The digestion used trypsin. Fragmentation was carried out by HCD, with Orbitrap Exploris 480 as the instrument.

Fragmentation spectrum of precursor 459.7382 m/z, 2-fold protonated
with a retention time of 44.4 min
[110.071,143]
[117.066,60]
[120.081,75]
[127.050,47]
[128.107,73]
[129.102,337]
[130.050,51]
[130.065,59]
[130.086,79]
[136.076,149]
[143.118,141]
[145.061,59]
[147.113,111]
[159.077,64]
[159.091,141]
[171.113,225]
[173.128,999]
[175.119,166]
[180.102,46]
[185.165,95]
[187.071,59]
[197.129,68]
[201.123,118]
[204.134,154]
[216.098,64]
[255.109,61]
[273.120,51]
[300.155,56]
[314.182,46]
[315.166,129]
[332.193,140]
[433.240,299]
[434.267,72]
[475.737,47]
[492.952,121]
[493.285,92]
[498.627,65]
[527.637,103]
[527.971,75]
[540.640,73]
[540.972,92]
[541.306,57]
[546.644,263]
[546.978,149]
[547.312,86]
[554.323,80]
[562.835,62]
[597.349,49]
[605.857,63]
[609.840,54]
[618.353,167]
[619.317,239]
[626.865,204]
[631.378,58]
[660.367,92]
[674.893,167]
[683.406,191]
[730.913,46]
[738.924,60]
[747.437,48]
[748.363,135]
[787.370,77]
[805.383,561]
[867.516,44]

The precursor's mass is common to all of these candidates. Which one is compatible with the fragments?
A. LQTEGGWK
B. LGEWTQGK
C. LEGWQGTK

Result: B, LGEWTQGK. Match counts for b and y ions: 2 for A, 9 for B and 5 for C.

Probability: 0.99
What each peak is: 129.102 = y1-18, 130.086 = y1-17, 143.118 = a2, 147.113 = y1, 159.091 = Imm-W, 171.113 = b2, 204.134 = y2, 300.155 = b3, 314.182 = y3-18, 315.166 = y3-17, 332.193 = y3, 433.240 = y4, 619.317 = y5, 748.363 = y6, 787.370 = y7-18, 805.383 = y7